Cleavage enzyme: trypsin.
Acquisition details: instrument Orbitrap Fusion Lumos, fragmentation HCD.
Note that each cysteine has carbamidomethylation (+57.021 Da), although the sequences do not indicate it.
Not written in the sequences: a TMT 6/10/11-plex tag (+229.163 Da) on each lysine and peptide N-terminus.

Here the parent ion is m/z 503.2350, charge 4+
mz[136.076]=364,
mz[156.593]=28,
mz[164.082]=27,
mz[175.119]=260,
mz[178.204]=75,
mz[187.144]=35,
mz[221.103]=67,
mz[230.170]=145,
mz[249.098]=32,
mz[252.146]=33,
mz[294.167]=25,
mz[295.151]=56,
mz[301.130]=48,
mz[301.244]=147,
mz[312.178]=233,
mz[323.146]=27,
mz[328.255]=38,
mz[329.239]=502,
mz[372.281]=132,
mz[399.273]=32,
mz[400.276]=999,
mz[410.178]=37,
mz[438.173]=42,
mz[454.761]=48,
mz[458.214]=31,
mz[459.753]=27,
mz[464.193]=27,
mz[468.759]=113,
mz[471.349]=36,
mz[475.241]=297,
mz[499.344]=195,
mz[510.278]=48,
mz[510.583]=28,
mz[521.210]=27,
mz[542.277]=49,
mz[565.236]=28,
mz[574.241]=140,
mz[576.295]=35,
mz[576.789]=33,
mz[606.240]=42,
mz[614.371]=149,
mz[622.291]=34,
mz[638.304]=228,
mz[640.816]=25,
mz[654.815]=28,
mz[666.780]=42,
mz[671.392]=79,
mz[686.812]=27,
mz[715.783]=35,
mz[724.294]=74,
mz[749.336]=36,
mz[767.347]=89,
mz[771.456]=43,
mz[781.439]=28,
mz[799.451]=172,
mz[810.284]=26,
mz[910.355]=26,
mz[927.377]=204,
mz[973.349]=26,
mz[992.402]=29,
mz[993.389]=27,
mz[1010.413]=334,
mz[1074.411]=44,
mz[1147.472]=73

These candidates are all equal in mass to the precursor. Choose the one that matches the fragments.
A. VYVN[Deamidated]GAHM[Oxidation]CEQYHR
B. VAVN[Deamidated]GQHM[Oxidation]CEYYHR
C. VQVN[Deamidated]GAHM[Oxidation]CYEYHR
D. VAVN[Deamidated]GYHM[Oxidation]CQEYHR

VAVN[Deamidated]GQHM[Oxidation]CEYYHR, labeled B.

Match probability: 0.99
Assignments:
* 400.28 = b2
* 329.24 = b1
* 136.08 = immonium Y
* 1010.41 = y7-CH4SO
* 475.24 = y3
* 175.12 = y1
* 312.18 = y2
* 638.30 = y4
* 927.38 = y6
* 499.34 = b3
* 799.45 = b6
* 614.37 = b4
* 301.24 = a1
* 230.17 = cleaved tag
* 574.24 = y8-CH4SO++
* 372.28 = a2
* 468.76 = b7++
* 767.35 = y5
* 671.39 = b5
* 1147.47 = y8-CH4SO
* 295.15 = y2-NH3
* 542.28 = b8++
* 301.13 = int. YH
* 1074.41 = y7
* 771.46 = a6
* 438.17 = int. N[Deamidated]GQH
* 606.24 = y8++
* 471.35 = a3
* 749.34 = y5-H2O
* 622.29 = b9++
* 458.21 = y3-NH3
* 781.44 = b6-H2O
* 156.59 = y2++
* 323.15 = int. GQH
* 459.75 = b7-H2O++
* 686.81 = b10++
* 464.19 = y6++
* 910.36 = y6-NH3
* 294.17 = y2-H2O